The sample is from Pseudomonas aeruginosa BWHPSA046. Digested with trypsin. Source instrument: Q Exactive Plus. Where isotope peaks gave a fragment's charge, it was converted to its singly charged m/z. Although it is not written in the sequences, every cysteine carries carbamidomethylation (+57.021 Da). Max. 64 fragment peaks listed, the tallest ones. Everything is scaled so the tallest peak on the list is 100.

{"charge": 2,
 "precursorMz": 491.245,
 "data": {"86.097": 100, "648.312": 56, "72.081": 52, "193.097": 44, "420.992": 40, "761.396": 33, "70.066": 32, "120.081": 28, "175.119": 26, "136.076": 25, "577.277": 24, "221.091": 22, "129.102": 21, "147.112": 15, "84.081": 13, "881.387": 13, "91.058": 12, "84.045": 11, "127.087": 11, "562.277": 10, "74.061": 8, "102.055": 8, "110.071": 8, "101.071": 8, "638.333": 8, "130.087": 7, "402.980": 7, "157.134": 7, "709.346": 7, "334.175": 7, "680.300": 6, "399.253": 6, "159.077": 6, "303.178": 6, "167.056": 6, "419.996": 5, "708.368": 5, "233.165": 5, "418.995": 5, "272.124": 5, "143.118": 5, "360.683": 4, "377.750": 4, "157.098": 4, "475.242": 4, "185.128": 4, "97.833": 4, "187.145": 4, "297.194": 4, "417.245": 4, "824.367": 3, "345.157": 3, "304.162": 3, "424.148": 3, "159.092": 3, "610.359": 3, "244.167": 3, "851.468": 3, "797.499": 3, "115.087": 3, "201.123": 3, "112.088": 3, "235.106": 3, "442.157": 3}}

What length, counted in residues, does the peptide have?
It contains 8 residues.

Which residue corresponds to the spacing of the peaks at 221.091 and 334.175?
Taking the difference yields 113.084, in agreement with leucine or isoleucine (L/I), residue mass 113.084.

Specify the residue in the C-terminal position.
That is arginine (R).

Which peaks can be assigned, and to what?
175.119 y1 +R, 304.162 y2 +E, 417.245 y3 +L, 577.277 y4 +C, 648.312 y5 +A, 761.396 y6 +L, 221.091 b2 +GY, 334.175 b3 +L, 193.097 a2, 157.134 internal LA-CO, 185.128 internal LA, 345.157 internal LAC, 84.045 imm(E-H2O), 86.097 imm(L/I), 102.055 imm(E), 112.088 imm(R-NH3), 136.076 imm(Y)

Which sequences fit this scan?
1. GYLACLER [0.99]